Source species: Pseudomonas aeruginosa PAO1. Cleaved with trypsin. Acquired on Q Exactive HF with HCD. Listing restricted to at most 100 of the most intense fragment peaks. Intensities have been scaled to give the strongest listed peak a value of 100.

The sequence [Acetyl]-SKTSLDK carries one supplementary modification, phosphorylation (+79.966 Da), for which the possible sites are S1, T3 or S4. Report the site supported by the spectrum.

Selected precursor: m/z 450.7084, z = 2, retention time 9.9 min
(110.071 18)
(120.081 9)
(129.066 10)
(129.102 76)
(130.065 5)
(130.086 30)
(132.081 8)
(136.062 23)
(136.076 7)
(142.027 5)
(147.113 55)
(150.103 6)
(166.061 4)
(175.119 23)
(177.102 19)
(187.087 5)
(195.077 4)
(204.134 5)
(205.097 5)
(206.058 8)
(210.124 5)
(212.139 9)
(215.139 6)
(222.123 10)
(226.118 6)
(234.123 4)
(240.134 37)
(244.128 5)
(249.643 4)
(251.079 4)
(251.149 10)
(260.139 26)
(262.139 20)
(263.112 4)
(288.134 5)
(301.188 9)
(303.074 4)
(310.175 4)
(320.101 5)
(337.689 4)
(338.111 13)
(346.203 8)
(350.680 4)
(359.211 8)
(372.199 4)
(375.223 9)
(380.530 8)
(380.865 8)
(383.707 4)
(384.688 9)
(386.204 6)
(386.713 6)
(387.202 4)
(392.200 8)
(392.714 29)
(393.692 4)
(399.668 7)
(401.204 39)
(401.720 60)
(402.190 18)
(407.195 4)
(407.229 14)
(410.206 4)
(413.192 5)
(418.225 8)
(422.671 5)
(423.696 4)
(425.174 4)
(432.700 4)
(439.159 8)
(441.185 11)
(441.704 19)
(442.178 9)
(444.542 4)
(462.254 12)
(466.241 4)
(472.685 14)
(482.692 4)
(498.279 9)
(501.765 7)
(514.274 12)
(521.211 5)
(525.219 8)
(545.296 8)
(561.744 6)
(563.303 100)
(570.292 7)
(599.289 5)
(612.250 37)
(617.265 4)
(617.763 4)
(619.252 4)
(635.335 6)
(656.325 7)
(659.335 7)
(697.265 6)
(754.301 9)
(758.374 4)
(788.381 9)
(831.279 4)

It sits on S1: [Acetyl]-S[Phospho]KTSLDK. The fragment evidence, b2 at 338.111, y6++ at 346.203 and y5 at 563.303, agrees with S1 but not with T3. Ion(s) b2 at 338.111, y4 at 462.254 and y5 at 563.303: match for S1, no match for S4.

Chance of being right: 99%
Annotation:
ion	m/z
y1	147.11
y2	262.14
y3	375.22
y4	462.25
y5	563.30
y6++	346.20
b2	338.11
b3	439.16
b6	754.30
y1-H2O	129.10
y1-NH3	130.09
y2-H2O	244.13
y5-H2O	545.30
y6-NH3++	337.69
b2-H3PO4	240.13
b2-H2O	320.10
b6-H3PO4	656.33
precursor-H3PO4++	401.72
precursor-H2O++	441.70